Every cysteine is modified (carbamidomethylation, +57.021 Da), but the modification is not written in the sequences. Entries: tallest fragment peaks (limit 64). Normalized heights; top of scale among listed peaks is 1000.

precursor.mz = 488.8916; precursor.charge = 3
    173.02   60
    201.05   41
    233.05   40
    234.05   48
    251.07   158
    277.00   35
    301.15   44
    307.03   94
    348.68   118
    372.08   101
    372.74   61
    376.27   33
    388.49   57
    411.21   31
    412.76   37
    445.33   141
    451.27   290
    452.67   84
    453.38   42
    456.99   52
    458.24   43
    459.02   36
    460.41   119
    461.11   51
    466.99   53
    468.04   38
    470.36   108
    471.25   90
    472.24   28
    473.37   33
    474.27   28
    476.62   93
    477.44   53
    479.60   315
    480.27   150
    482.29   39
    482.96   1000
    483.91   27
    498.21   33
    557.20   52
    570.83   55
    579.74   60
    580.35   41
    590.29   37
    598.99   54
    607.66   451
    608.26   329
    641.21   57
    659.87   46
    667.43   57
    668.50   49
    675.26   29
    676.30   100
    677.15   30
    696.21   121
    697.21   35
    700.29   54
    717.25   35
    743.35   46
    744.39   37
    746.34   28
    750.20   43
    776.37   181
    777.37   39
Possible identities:
  IHTCEKPYECK (99%)
Modified residues: only the fixed ones; Molecular formula: C62H97N17O20S2; Matched intensity: 42%; Bond coverage: 6 of 10; Measured neutral mass: 1463.653 Da
What each peak is:
    173.02   60 ?
    201.05   41 ?
    233.05   40 ?
    234.05   48 ?
    251.07   158 b2
    277.00   35 ?
    301.15   44 ?
    307.03   94 y2
    348.68   118 y5 2+
    372.08   101 y8 3+
    372.74   61 ?
    376.27   33 ?
    388.49   57 ?
    411.21   31 ?
    412.76   37 ?
    445.33   141 ?
    451.27   290 y10 3+
    452.67   84 ?
    453.38   42 ?
    456.99   52 ?
    458.24   43 ?
    459.02   36 ?
    460.41   119 ?
    461.11   51 ?
    466.99   53 ?
    468.04   38 ?
    470.36   108 ?
    471.25   90 ?
    472.24   28 ?
    473.37   33 ?
    474.27   28 ?
    476.62   93 ?
    477.44   53 ?
    479.60   315 ?
    480.27   150 ?
    482.29   39 ?
    482.96   1000 precursor-H2O 3+
    483.91   27 ?
    498.21   33 ?
    557.20   52 ?
    570.83   55 ?
    579.74   60 ?
    580.35   41 ?
    590.29   37 ?
    598.99   54 ?
    607.66   451 y9 2+
    608.26   329 ?
    641.21   57 b5
    659.87   46 ?
    667.43   57 ?
    668.50   49 ?
    675.26   29 ?
    676.30   100 y10 2+
    677.15   30 ?
    696.21   121 y5
    697.21   35 y5 isotope
    700.29   54 ?
    717.25   35 ?
    743.35   46 ?
    744.39   37 ?
    746.34   28 ?
    750.20   43 ?
    776.37   181 ?
    777.37   39 ?

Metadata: Sample conditions: run type: standard; material: synthetic tryptic peptide pool. The measurements used Orbitrap Fusion ETD as the mass spectrometer and CID for fragmentation. MS2 resolution: low (0.5 m/z tolerance). No biological sample was used; the peptides were synthesised.